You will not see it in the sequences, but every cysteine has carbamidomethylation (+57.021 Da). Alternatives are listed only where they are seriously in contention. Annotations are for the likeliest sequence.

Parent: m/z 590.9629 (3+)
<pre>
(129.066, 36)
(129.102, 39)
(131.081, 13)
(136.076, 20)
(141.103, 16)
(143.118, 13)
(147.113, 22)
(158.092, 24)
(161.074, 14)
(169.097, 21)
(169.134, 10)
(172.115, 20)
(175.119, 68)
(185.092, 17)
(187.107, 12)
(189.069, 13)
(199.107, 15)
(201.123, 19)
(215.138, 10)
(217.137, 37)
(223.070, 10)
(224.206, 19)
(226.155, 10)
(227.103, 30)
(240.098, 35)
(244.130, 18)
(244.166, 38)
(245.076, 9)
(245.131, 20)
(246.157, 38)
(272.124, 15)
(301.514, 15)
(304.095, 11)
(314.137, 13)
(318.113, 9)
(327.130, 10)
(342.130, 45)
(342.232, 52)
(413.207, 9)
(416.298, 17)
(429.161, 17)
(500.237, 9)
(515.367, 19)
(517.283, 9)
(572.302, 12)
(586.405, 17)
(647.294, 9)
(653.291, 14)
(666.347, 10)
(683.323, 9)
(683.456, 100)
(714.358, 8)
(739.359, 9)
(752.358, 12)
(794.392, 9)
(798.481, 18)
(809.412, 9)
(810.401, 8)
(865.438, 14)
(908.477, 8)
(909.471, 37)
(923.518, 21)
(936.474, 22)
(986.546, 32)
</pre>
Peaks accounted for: 158.092 (y1-NH3), 175.119 (y1), 240.098 (b2-H2O), 272.124 (internal DVG), 304.095 (internal GMD), 314.137 (internal SPE), 327.130 (b3-H2O), 342.130 (internal PED), 342.232 (y6 2+), 416.298 (y3), 429.161 (internal SPED), 515.367 (y4), 586.405 (y5), 683.456 (y6), 798.481 (y7), 986.546 (y9)
Candidates, best first: {"EQSPEDVGMDPAVLKR": 0.90}
Molecular formula: C74H123N21O27S
Monoisotopic mass: 1769.8618 Da
Intensity explained: 38%
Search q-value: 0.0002
Measured neutral mass: 1769.867 Da
Residues whose order the peaks leave open: E1-V7, G8-M9, L14-K15
Likely also present: GMEIVYDEAR [z=2] - 189.069 (b2), 246.157 (y2), 318.113 (b3), 653.291 (y5), 752.358 (y6), 865.438 (y7)

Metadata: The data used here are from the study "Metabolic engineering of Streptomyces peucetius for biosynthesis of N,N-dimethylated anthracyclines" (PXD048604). Sample source (organism): Streptomyces peucetius subsp. caesius. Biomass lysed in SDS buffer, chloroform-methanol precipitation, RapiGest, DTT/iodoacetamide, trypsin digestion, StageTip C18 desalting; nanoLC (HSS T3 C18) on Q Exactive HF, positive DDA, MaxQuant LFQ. Protein digestion was performed with trypsin. Instrument and fragmentation method: Q Exactive HF, HCD.